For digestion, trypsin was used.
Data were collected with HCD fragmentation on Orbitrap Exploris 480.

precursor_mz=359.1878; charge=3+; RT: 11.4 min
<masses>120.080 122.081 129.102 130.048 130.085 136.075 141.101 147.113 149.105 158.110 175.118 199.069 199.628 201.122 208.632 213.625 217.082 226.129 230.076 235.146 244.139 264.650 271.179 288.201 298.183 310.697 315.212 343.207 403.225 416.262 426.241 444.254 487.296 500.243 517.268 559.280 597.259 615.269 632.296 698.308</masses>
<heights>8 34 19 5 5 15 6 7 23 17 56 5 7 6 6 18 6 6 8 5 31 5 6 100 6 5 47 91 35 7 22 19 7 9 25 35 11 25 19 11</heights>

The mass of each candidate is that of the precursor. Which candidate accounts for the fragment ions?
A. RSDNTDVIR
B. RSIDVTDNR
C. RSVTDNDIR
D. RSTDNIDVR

C, which is RSVTDNDIR. Matched b and y ion counts: 3 for A, 2 for B, 9 for C and 2 for D.

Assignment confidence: 0.99
Annotation: 175.118 = y1 | 288.201 = y2 | 403.225 = y3 | 517.268 = y4 | 632.296 = y5 | 244.139 = b2 | 343.207 = b3 | 444.254 = b4 | 559.280 = b5 | 500.243 = y4-NH3 | 615.269 = y5-NH3 | 226.129 = b2-H2O | 426.241 = b4-H2O | 213.625 = b4-H2O^2+ | 315.212 = a3 | 416.262 = a4 | 199.069 = internal TD-H2O | 201.122 = internal VT | 217.082 = internal TD | 230.076 = internal DN